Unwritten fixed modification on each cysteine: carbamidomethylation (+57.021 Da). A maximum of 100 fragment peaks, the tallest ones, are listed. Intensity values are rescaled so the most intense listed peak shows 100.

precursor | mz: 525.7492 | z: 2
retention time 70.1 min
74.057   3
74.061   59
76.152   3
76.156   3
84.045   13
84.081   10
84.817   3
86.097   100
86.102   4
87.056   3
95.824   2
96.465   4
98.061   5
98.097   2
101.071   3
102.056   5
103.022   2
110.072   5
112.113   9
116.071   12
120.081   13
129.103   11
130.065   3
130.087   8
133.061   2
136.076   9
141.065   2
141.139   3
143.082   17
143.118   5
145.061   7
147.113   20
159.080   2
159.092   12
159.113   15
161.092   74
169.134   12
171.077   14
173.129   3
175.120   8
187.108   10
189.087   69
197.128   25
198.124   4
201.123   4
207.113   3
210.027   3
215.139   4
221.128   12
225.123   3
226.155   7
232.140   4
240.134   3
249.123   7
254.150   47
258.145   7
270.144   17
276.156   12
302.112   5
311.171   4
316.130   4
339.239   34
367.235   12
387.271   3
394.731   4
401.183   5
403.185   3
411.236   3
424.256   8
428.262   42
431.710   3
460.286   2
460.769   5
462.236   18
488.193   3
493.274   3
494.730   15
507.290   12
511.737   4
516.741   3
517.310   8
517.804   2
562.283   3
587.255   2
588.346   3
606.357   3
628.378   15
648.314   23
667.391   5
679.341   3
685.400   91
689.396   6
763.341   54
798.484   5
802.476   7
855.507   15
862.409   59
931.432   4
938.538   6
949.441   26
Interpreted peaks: 147.113 y1 +K, 276.156 y2 +E, 462.236 y3 +W, 648.314 y4 +W, 763.341 y5 +D, 862.409 y6 +V, 431.710 y6²⁺, 949.441 y7 +S, 189.087 b2 +TS, 403.185 b4 +VD, 129.103 y1-H2O, 130.087 y1-NH3, 258.145 y2-H2O, 931.432 y7-H2O, 171.077 b2-H2O, 270.144 b3-H2O, 74.061 a1, 161.092 a2, 516.741 parent-H2O²⁺, 401.183 VDW internal, 488.193 DWW internal, 84.045 immonium E-H2O, 84.081 immonium K-NH3, 102.056 immonium E, 159.092 immonium W
Candidate sequences:
* TSVDWWEK (99%)
Modified residues: none; Calculated mass: 1049.4818 Da; Intensity explained: 42%; Bond coverage: 7 of 7; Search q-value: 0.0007; Observed mass: 1049.484 Da
Likely also present: TFLTQTLAR, charge 2, m/z 525.80; its peaks: 175.120 y1, 249.123 b2, 460.286 y4, 588.346 y5, 689.396 y6, 802.476 y7

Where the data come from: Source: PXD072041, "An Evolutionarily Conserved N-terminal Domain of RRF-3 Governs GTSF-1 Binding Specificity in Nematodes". The study's record names Caenorhabditis briggsae and Pristionchus pacificus. Recorded for this sample: material: whole animals (gravid adults); genotype: wild type; treatment: IgG control (rabbit IgG); time: adult; extract: immunoprecipitation. Protein cleavage by trypsin. Run on Q Exactive Plus, fragmented with HCD.